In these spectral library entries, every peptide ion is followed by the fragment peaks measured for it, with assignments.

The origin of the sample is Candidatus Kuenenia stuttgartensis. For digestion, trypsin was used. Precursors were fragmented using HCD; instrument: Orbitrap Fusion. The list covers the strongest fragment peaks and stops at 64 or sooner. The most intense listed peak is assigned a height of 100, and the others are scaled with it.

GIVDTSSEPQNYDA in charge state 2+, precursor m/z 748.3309
707.303; 100 "y6",
178.054; 85,
618.255; 79 "int PQNYD",
136.076; 70 "Imm-Y",
340.163; 61 "int PQN",
143.119; 55 "a2",
226.120; 52,
1006.453; 50,
171.114; 48 "b2",
205.083; 44 "y2",
210.027; 41,
503.228; 36 "int PQNY",
279.099; 26,
601.227; 26,
278.115; 26,
690.275; 24 "y6-NH3",
244.065; 24,
173.473; 22,
160.044; 21,
455.082; 21,
262.058; 19,
250.120; 19,
475.232; 18,
176.021; 18,
771.355; 18 "b8-H2O",
753.345; 17,
270.183; 15 "b3",
316.152; 15 "int VDT",
217.083; 15,
486.258; 15 "b5",
129.103; 12,
368.147; 12 "y3",
775.385; 12,
131.086; 12,
170.471; 12,
502.180; 12,
187.072; 12 "y2-H2O",
260.042; 11,
468.247; 11 "b5-H2O",
196.662; 11,
212.042; 11,
149.184; 11,
159.293; 11,
251.104; 11,
182.748; 10,
182.868; 10,
170.046; 10,
358.267; 10,
387.190; 10,
131.646; 10,
159.119; 10,
486.201; 10,
159.077; 10,
182.940; 10,
996.469; 10 "b10-H2O",
573.291; 9 "b6",
482.191; 9 "y4",
393.142; 9 "int NYD",
131.585; 9,
123.958; 9,
555.280; 9 "b6-H2O",
324.958; 9,
789.366; 9 "b8",
296.045; 9
Estimated confidence: firm

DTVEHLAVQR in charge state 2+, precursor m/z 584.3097
723.430; 100 "y6",
586.370; 92 "y5",
473.285; 81 "y4",
852.473; 80 "y7",
362.219; 55 "y6++",
178.054; 40,
298.141; 37 "b3-H2O",
582.255; 28 "b5",
217.083; 26 "b2",
476.274; 25 "y8++",
575.307; 22 "p-H2O++",
951.542; 21 "y8",
175.120; 20 "y1",
426.740; 19 "y7++",
402.248; 18 "y3",
526.799; 17 "y9++",
695.339; 17 "b6",
417.735; 16 "y7-H2O++",
189.088; 15 "a2",
303.179; 14 "y2",
554.259; 14 "a5",
766.377; 12 "b7",
199.073; 12 "b2-H2O",
210.027; 10,
267.110; 10 "int EH",
316.152; 9 "b3",
834.462; 9 "y7-H2O",
251.152; 9 "int HL",
270.146; 8,
237.125; 8,
865.446; 7 "b8",
180.050; 7,
211.263; 6,
249.099; 6 "int EH-H2O",
201.125; 6 "int TV",
158.729; 6,
247.939; 6,
229.119; 6 "int VE",
667.345; 6 "a6",
182.218; 6,
195.964; 6,
517.793; 6 "y9-H2O++",
148.651; 6,
173.469; 6,
195.896; 5,
228.505; 5,
169.808; 5,
129.103; 5,
182.151; 5,
923.427; 5,
139.511; 5,
169.864; 5,
228.498; 5,
131.130; 5,
123.532; 5,
139.506; 5,
148.583; 5,
211.316; 5,
158.671; 5,
139.493; 5,
556.348; 5,
295.052; 5,
123.579; 5,
148.660; 5
Estimated confidence: firm